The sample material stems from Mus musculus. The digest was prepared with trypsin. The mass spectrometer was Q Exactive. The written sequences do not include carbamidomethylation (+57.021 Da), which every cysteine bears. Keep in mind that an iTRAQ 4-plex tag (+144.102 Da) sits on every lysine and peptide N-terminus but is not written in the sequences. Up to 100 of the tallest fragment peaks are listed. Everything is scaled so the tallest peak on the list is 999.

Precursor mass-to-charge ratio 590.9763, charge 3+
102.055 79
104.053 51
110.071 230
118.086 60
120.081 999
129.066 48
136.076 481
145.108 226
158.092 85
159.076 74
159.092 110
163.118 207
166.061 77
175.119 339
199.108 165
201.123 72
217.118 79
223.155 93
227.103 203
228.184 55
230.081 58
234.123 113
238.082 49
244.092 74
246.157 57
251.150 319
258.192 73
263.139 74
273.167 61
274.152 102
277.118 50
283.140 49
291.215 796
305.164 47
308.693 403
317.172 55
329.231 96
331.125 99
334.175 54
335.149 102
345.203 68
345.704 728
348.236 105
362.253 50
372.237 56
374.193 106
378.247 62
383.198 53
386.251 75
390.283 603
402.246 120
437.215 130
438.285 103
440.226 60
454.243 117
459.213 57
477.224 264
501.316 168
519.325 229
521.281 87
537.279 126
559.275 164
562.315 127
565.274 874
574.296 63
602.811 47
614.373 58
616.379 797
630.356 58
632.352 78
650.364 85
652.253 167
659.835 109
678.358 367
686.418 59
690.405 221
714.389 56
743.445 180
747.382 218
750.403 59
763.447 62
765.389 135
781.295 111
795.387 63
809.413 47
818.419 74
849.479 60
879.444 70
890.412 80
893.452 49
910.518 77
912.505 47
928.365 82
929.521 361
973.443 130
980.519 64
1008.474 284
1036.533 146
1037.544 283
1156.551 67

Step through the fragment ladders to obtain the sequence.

Precursor (3+) at m/z 590.9763: neutral mass 1769.907 Da.

y ions, from the C-terminus, starting at water plus a proton (19.018):
y1 291.215: +272.197 = K(+144.10)
y2 390.283: +99.068 = V
y3 519.325: +129.042 = E
y4 616.379: +97.054 = P
y5 763.447: +147.068 = F
Whole peptide (MH+) minus the last y ion: 1007.47 = a stretch of undetermined residues

From the N-terminus, the b series, with one proton (1.007) as its origin:
b1 274.152: +273.145 = E with the terminal +144.10
b2 437.215: +163.063 = Y
b3 565.274: +128.059 = Q
b4 678.358: +113.084 = L/I
b5 765.389: +87.031 = S
b? 893.452: +128.063 = a gap (could be Q, or A + G, in either order)
b? 1008.474: +115.022 = D

Together the steps give EYQLS[128.063]DFPEVK, with each open stretch written as its mass. Mass does not tell L from I, so L stands for either.

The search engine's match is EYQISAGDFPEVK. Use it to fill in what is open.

AG accounts for the 128.063 gap (calc. 128.059).
Its calculated mass is 1769.908 Da, and the precursor gives 1769.907.

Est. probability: 0.99
Peak annotations: 102.055 (E immonium), 120.081 (F immonium), 129.066 (int(AG)), 136.076 (Y immonium), 145.108 (intact tag), 159.076 (int(SA)), 199.108 (int(PE-CO)), 201.123 (int(IS)), 227.103 (int(PE)), 244.092 (int(AGD)), 246.157 (a1), 274.152 (b1), 291.215 (y1), 308.693 (y4²⁺), 331.125 (int(SAGD)), 390.283 (y2), 437.215 (b2), 501.316 (y3-H2O), 519.325 (y3), 537.279 (a3), 565.274 (b3), 616.379 (y4), 650.364 (a4), 678.358 (b4), 747.382 (b5-H2O), 763.447 (y5), 765.389 (b5), 818.419 (b6-H2O), 893.452 (b7), 1008.474 (b8)